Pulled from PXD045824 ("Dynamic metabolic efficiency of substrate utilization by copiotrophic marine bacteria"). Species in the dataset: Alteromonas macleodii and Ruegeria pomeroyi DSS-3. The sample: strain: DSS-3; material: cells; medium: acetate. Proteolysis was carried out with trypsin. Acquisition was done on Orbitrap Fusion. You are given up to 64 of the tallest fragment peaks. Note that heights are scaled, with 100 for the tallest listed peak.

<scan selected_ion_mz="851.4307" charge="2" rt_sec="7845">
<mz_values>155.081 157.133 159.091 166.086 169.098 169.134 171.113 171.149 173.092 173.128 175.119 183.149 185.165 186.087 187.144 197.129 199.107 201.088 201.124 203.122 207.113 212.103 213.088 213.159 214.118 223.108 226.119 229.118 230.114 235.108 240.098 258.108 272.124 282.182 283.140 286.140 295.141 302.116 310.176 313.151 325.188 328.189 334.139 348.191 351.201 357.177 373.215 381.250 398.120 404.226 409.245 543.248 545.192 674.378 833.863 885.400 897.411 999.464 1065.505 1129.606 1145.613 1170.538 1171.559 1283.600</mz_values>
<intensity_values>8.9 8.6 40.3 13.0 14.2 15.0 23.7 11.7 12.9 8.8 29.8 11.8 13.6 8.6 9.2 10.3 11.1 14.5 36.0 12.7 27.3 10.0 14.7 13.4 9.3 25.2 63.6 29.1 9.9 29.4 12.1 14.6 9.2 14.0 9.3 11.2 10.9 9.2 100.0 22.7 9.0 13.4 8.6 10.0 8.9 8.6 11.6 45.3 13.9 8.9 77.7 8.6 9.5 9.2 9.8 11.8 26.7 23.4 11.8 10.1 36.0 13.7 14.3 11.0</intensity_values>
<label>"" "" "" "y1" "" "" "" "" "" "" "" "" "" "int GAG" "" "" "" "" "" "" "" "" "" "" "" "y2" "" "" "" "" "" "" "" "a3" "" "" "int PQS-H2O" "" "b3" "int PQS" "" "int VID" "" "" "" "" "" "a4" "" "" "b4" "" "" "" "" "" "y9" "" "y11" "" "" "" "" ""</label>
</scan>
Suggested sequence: [-17.0265]-QVVVIDPAPQSFSGAGF (90%)
PTMs: cyclisation to pyroglutamate on the N-terminus; Elemental formula: C79H116N18O24; Monoisotopic mass: 1700.8410 Da; Explained intensity: 32%; Observed mass: 1700.847 Da; Order not fixed by the main ion series: Q1-V3, I5-D6, P7-A8, P9-A15